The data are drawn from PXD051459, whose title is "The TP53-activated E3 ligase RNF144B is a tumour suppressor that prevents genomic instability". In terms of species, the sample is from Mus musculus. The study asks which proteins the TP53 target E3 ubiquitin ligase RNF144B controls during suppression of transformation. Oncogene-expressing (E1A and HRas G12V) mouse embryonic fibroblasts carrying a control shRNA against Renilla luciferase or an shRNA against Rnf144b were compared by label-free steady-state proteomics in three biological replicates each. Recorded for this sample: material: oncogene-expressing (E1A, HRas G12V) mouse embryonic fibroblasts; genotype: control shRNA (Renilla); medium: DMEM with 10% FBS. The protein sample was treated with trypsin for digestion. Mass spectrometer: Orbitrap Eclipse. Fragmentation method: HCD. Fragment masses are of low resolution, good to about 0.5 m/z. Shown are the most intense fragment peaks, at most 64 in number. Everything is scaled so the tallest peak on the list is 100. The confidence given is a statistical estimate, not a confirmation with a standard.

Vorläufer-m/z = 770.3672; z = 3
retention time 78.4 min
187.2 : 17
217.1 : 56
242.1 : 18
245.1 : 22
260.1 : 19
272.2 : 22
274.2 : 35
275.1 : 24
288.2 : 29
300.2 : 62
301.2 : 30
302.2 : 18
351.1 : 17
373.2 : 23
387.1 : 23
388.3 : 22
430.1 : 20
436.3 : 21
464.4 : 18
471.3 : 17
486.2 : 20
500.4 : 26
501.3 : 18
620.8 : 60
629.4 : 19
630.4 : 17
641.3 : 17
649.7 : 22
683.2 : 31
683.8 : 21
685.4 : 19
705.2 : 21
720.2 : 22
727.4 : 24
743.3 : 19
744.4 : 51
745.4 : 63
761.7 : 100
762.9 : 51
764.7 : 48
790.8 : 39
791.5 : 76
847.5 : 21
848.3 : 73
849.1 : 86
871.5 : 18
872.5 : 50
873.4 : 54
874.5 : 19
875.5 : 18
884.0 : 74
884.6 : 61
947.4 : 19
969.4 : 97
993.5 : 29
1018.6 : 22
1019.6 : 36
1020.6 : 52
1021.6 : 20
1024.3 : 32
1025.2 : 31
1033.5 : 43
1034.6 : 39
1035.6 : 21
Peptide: MLQGLAN(deam)GPQC(cam)AHYC(cam)FSLLK
Assignment confidence: 70%
Other candidates: MLQGLANGPQ(deam)C(cam)AHYC(cam)FSLLK (prob. 20%)
The peaks do not settle the modification site.
Species: Mus musculus
Fragment annotation under the best match: 187.2 y3++ or b3++, 217.1 a2+, 242.1 y2-H2O+, 245.1 b2+, 260.1 y2+, 373.2 y3+ or b3+, 430.1 b4+, 649.7 y10++, 764.7 p-H2O+++, 790.8 y13++, 848.3 y14++, 884.0 y15++, 969.4 y17++ or b17++, 993.5 b10-H2O+